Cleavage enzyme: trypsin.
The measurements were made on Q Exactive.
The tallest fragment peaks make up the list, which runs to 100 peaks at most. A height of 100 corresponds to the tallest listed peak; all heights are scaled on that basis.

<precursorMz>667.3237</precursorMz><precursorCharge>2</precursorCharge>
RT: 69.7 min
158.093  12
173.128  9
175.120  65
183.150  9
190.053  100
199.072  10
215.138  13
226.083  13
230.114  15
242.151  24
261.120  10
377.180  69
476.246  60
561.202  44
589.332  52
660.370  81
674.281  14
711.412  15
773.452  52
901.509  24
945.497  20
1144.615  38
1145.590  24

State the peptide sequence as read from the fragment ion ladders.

The precursor at m/z 667.3237, charge 2+, has a neutral mass of 1332.633 Da.

y series, C-terminal end first, starting from the mass of water plus a proton (19.018):
y1 175.120: +156.102 = R
y3 377.180: +202.060 = a mass that would fit A + M, or D + S
y4 476.246: +99.066 = V
y5 589.332: +113.086 = L/I
y6 660.370: +71.038 = A
y7 773.452: +113.082 = L/I
y8 901.509: +128.057 = Q
Whole peptide (MH+) minus the last y ion: 432.13 = a stretch of undetermined residues

From a start of one proton (1.007), the b ions read from the N-terminal end:
b1 190.053: +189.046 = M(+15.99) with the terminal +42.01
b 561.202: +371.149 = a stretch of undetermined residues
b 674.281: +113.079 = L/I

Between the cleavages of b 190.053 and y 901.509, by the precursor mass: 243.09 = a mass that would fit D + Q, or E + N, or G + W

Combined: (ac)-M(ox)[gap 243.09]QLALV[gap 202.060]R. These steps give only the mass of each gap. L stands for leucine or isoleucine, which have the same mass.

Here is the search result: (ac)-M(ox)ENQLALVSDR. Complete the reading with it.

243.09 = EN (calculated 243.086)
202.060 = SD (calculated 202.059)
The peptide's calculated mass is 1332.634 Da.

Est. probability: 0.99
Fragment ions: {"b1": 190.053, "y6": 660.370, "y3": 377.180, "y1": 175.120, "y4": 476.246, "y7": 773.452, "y5": 589.332, "b4": 561.202, "y10": 1144.615, "int QL": 242.151, "y8": 901.509, "b5": 674.281, "y1-NH3": 158.093}